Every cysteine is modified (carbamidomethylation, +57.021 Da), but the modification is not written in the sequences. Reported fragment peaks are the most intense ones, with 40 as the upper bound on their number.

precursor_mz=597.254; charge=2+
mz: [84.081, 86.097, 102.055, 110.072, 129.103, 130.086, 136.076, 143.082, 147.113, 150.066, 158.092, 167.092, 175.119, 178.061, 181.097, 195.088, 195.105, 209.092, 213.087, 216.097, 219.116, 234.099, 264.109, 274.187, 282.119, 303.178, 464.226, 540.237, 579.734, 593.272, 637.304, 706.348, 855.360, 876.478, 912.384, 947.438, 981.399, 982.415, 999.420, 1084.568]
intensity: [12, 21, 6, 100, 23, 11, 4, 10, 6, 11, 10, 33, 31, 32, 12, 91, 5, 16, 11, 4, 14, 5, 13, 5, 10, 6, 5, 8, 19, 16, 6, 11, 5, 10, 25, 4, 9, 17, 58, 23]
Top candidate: GHSGFDEAMSR 0.99
Modifications: none
Formula: C48H72N16O18S
Calculated monoisotopic mass: 1192.4931 Da
Intensity explained: 58%
Source protein: FAD-binding domain protein (MXAN_4302, Q1D4E6)
Location: 629-639
Species: Myxococcus xanthus
Ion assignments:
102.055: imm(E)
110.072: imm(H)
158.092: y1-NH3
167.092: a2
175.119: y1
195.088: b2
264.109: b3-H2O
282.119: b3
464.226: y4
593.272: y5
855.360: y7
912.384: y8
981.399: y9-H2O
999.420: y9

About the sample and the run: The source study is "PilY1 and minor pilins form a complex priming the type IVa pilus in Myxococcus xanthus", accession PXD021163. Sampled organism(s): Myxococcus xanthus DK 1622. Recorded for this sample: strain: DK1622 derivative. Enzyme: trypsin. The instrument in this experiment was Q Exactive.